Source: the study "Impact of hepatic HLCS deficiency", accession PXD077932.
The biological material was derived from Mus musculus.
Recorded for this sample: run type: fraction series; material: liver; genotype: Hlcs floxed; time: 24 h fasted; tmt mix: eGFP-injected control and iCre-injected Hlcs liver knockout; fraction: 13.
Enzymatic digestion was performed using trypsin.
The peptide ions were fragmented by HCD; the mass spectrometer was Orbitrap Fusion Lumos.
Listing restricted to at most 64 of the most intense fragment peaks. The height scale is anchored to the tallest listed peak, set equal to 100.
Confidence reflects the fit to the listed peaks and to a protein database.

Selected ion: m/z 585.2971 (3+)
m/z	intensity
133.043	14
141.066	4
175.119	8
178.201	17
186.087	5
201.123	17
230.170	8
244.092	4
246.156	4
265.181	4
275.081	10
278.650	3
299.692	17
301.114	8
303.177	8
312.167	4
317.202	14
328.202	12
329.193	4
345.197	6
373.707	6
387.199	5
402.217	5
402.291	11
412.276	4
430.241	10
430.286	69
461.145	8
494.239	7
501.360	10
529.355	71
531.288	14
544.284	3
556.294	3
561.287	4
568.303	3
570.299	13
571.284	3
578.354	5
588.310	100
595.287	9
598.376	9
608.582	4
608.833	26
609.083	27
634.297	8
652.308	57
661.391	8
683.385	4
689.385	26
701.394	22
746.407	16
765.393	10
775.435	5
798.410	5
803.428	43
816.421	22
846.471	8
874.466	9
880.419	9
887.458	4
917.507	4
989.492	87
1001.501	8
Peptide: [+229.1629]-SLVC[+57.0215]GGADIGTTM[+15.9949]AR
Estimated probability: 99%
Chemical formula: C68[13C]4H125N20[15N]O25S2; Monoisotopic mass: 1752.8701 Da; Precursor mass error: -0.4 ppm; Share of listed intensity explained: 76%; Bonds covered: 13 of 14; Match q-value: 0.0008; Source protein: Alpha-aminoadipic semialdehyde dehydrogenase (Aldh7a1, Q9DBF1); Neutral mass: 1752.869 Da
Ions assigned:
133.043	14	imm(C(cam))
141.066	4	?
175.119	8	y1
178.201	17	?
186.087	5	int(GGA)
201.123	17	?
230.170	8	whole tag
244.092	4	int(GAD)
246.156	4	y2
265.181	4	?
275.081	10	int(C[+57.0215]GG)
278.650	3	?
299.692	17	?
301.114	8	int(GGAD)
303.177	8	?
312.167	4	?
317.202	14	b1
328.202	12	?
329.193	4	y3-CH4SO
345.197	6	?
373.707	6	?
387.199	5	?
402.217	5	?
402.291	11	a2
412.276	4	b2-H2O
430.241	10	y4-CH4SO
430.286	69	b2
461.145	8	?
494.239	7	y4
501.360	10	a3
529.355	71	b3
531.288	14	y5-CH4SO
544.284	3	?
556.294	3	?
561.287	4	?
568.303	3	?
570.299	13	?
571.284	3	?
578.354	5	?
588.310	100	y6-CH4SO
595.287	9	y5
598.376	9	?
608.582	4	?
608.833	26	?
609.083	27	?
634.297	8	y6-H2O
652.308	57	y6
661.391	8	a4
683.385	4	?
689.385	26	b4
701.394	22	y7-CH4SO
746.407	16	b5
765.393	10	y7
775.435	5	a6
798.410	5	?
803.428	43	b6
816.421	22	y8-CH4SO
846.471	8	a7
874.466	9	b7
880.419	9	y8
887.458	4	y9-CH4SO
917.507	4	?
989.492	87	b8
1001.501	8	y11-CH4SO